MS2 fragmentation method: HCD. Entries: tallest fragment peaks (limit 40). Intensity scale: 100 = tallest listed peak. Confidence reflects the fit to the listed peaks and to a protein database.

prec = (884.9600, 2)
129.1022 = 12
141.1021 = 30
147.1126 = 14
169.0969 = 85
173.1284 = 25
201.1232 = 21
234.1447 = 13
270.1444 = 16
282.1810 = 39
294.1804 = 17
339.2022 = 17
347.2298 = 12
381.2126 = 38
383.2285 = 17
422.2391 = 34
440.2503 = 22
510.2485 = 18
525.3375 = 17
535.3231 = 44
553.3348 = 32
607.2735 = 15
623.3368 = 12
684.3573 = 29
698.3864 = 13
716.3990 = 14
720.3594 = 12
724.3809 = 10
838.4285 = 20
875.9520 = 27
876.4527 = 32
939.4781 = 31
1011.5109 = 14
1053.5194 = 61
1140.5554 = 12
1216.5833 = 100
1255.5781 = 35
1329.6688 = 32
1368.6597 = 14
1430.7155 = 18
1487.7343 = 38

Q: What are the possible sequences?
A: PAIGTLYNTNTLESFK
How sure: high
Other contenders: none found

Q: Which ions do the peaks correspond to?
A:
129.1022: y1-H2O
141.1021: a2
147.1126: y1
169.0969: b2
282.1810: b3
294.1804: y2
339.2022: b4
381.2126: y3
422.2391: b5-H2O
440.2503: b5
525.3375: a6
535.3231: b6-H2O
553.3348: b6
623.3368: y5
698.3864: b7-H2O
716.3990: b7
724.3809: y6
838.4285: y7
875.9520: parent-H2O^2+
876.4527: parent-NH3^2+
939.4781: y8
1053.5194: y9
1216.5833: y10
1329.6688: y11
1430.7155: y12
1487.7343: y13

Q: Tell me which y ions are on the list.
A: y1, y2, y3, y5, y6, y7, y8, y9, y10, y11, y12 and y13.

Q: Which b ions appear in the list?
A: b2, b3, b4, b5, b6 and b7.